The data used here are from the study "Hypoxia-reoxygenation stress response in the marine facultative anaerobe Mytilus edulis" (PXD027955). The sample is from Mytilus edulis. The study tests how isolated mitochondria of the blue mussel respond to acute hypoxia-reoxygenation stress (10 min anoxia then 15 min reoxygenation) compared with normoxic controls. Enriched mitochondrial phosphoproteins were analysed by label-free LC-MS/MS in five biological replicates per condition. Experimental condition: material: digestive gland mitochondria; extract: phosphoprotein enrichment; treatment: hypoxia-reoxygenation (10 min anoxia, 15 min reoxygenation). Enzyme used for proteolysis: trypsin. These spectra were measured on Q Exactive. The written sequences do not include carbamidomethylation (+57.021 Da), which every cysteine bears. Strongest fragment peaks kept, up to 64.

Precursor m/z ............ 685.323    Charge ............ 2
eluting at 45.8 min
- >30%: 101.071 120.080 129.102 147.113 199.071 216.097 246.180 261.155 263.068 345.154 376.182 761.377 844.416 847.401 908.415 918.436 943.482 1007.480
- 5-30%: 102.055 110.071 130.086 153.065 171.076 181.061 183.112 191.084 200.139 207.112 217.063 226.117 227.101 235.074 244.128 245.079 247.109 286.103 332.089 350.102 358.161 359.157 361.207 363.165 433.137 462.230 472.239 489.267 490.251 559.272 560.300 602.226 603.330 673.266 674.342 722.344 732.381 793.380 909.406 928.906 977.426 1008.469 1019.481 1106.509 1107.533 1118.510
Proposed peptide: FSQVM[+15.9949]SNALDNK, firm, 99%
Calculated mass: 1368.6344 Da; Intensity explained: 50%; Cleavages seen: 9 of 11; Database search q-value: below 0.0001; Observed mass: 1368.631 Da; Order not fixed by the main ion series: F1-Q3
Peak assignments: 101.071 Imm-Q, 120.080 Imm-F, 129.102 y1-H2O, 130.086 y1-NH3, 147.113 y1, 207.112 a2, 244.128 y2-NH3, 261.155 y2, 345.154 b3-H2O, 359.157 y3-NH3, 363.165 b3, 376.182 y3, 462.230 b4, 472.239 y4-NH3, 489.267 y4, 559.272 y10-H2O²⁺, 560.300 y5, 674.342 y6, 761.377 y7, 844.416 y8-CH4SO, 908.415 y8, 943.482 y9-CH4SO, 977.426 b9-NH3, 1007.480 y9, 1118.510 y10-NH3